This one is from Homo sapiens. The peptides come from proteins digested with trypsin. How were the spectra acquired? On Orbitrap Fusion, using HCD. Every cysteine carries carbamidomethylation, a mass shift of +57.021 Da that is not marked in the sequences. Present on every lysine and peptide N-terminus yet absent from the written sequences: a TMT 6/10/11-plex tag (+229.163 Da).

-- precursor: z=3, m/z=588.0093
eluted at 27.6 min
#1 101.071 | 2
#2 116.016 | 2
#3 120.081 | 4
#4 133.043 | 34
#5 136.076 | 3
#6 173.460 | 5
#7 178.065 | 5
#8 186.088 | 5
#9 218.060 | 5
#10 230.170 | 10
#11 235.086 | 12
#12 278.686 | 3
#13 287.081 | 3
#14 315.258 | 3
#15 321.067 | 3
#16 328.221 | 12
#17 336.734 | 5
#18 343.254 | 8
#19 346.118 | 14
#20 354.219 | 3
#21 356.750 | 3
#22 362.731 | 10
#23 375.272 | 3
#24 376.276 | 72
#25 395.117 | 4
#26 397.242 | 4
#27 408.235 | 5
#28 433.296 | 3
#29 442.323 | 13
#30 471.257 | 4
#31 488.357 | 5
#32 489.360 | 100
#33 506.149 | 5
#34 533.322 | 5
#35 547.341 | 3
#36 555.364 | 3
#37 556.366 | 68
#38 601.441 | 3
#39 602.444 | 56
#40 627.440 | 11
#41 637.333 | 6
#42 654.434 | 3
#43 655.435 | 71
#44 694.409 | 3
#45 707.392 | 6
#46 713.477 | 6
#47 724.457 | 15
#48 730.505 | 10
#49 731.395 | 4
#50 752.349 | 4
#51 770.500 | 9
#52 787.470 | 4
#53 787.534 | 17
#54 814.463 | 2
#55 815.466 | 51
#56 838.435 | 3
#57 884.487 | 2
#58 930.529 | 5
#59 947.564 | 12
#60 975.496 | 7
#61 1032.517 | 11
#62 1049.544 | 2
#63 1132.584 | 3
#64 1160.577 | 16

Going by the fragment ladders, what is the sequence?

Precursor m/z 588.0093, charge 3+, neutral mass 1761.006 Da.

y ladder from the C-terminus, baseline water + proton = 19.018:
y1 376.276: +357.258 = K(+229.16)
y2 489.360: +113.084 = L/I
y3 602.444: +113.084 = L/I
y4 730.505: +128.061 = Q
y6 947.564: +217.059 = possibly C(+57.02) + G (order not shown)
How far from the last y ion to MH+? 814.45 = a stretch of undetermined residues

Start at 1.007 (a proton) and follow the b series from the N-terminus:
b1 343.254: +342.247 = L/I with the terminal +229.16
b2 442.323: +99.069 = V
b3 556.366: +114.043 = N
b4 655.435: +99.069 = V
b5 815.466: +160.031 = C(+57.02)
b6 975.496: +160.030 = C(+57.02)
b7 1032.517: +57.021 = G
b8 1160.577: +128.060 = Q
Taking water and the last b ion from MH+ leaves 583.43 = a stretch of undetermined residues

Record: peptide LVNVCCGQLLK, matched; mass 1761.005 Da, calculated. The mass differences alone cannot distinguish L from I.

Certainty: near certain, 99%
Interpreted peaks: y_1 (376.276), y_2 (489.360), y_3 (602.444), y_4 (730.505), y_6 (947.564), b_1 (343.254), b_2 (442.323), b_3 (556.366), b_4 (655.435), b_5 (815.466), b_6 (975.496), b_7 (1032.517), b_8 (1160.577), y_4-NH3 (713.477), y_5-NH3 (770.500), y_6-NH3 (930.529), a_1 (315.258), a_4 (627.440), a_5 (787.470), a_8 (1132.584), int GQ (186.088), int CG (218.060), int CC (321.067), int CGQ (346.118), int CCGQ (506.149), immonium Q (101.071), immonium C(cam) (133.043), intact tag (230.170)